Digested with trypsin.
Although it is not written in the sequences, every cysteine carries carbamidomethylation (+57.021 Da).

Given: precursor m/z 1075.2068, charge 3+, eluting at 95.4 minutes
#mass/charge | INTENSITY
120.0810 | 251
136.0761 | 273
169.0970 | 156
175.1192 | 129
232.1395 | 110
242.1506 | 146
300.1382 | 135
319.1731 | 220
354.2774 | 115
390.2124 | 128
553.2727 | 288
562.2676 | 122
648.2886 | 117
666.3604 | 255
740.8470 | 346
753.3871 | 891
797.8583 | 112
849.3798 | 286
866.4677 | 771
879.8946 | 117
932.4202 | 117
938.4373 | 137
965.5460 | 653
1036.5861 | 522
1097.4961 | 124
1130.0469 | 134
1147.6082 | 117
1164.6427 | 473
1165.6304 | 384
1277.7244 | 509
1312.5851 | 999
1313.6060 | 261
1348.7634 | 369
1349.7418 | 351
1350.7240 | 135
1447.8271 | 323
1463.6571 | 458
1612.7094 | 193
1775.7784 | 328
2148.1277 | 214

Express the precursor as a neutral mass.
From (m/z − 1.00728) × 3 we get 3222.599 Da.

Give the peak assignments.
y7 (753.3871); y8 (866.4677); y9 (965.5460); y10 (1036.5861); y12 (1277.7244); y11 (1164.6427); y13 (1348.7634); y14 (1447.8271); y5 (553.2727); Imm-Y (136.0761); y6 (666.3604); Imm-F (120.0810); y3 (319.1731); PA internal (169.0970); QI internal (242.1506); PAM internal (300.1382); y1 (175.1192); y4 (390.2124); PAMYV internal (562.2676); y11-NH3 (1147.6082); y2 (232.1395)

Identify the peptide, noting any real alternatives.
MTQIMFEAFNTPAMYVAIQAVLSLYASGR
Confidence in the match: 99%
Also possible: n/a

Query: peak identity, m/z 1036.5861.
m/z 1036.5861 corresponds to y10, i.e. the last 10 residues (AVLSLYASGR), charge 1+.

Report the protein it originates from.
Beta-actin-like protein 2 (ACTBL2, Q562R1), residues 120 to 148.

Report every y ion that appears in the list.
y1, y2, y3, y4, y5, y6, y7, y8, y9, y10, y11, y12, y13 and y14.

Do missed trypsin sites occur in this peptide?
There are none.